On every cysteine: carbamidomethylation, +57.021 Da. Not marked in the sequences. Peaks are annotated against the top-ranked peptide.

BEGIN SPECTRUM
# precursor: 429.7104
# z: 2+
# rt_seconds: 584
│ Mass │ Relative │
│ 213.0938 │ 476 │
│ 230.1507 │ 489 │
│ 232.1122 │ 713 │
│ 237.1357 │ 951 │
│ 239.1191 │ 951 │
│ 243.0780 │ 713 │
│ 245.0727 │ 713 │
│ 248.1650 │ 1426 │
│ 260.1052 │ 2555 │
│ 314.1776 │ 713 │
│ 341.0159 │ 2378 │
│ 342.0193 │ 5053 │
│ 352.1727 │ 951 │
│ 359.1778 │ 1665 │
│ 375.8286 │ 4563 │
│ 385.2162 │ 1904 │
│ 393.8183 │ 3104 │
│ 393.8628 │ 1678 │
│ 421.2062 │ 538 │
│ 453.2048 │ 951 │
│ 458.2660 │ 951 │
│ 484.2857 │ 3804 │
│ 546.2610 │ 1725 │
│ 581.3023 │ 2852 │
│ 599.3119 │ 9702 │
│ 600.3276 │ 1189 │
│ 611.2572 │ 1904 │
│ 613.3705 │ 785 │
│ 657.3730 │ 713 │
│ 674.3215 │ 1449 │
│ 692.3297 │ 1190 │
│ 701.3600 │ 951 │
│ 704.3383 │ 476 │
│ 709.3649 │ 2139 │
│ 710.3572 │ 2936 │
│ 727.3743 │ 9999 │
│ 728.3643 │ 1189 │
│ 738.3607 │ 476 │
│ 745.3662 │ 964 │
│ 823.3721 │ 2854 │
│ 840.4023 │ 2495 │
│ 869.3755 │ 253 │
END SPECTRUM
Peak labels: y3 +HTK = 385.2162, y4 +V = 484.2857, y5 +D = 599.3119, y6 +Q = 727.3743, b2 +MQ = 260.1052, b5 +DVH = 611.2572, y2-H2O = 230.1507, y5-H2O = 581.3023, y6-H2O = 709.3649, b2-NH3 = 243.0780, a2 = 232.1122, int. VH = 237.1357, int. DVHT = 453.2048
Likeliest peptide: MQDVHTK 99%
Mods: none; Theoretical neutral mass: 857.4065 Da; Explained intensity: 46%; Backbone bonds with an ion: 5 of 6; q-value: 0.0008; Measured neutral mass: 857.406 Da

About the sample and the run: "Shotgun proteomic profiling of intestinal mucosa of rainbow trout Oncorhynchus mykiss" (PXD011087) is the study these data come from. The sample originates from Oncorhynchus mykiss. Experimental condition: material: posterior intestinal mucosa; treatment: mock exposure (sterile tryptic soya broth); time: 3 days post exposure; extract: FASP tryptic digest. Peptides were generated by digestion with trypsin. Measurements were performed with TripleTOF 5600 as the instrument.